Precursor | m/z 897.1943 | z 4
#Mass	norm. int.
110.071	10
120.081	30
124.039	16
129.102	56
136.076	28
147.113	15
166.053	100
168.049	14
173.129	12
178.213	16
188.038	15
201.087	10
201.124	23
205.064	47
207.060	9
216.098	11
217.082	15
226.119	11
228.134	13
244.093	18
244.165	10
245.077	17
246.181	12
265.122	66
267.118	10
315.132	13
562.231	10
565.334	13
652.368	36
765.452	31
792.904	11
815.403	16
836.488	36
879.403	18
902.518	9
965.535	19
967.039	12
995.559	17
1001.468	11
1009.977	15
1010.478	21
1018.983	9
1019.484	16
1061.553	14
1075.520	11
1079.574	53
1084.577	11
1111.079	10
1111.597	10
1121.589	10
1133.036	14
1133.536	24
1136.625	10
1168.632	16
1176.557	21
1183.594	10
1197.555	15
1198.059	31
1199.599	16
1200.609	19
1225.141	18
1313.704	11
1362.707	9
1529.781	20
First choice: no reliable match
Observed mass: 3584.748 Da

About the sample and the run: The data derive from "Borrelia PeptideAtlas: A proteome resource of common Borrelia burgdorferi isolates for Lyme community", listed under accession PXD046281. Source organism: Borreliella burgdorferi. Conditions of this sample: run type: fraction series; strain: B31-5A4; extract: total proteome, high pH reversed-phase fractionation; fraction: fraction 10.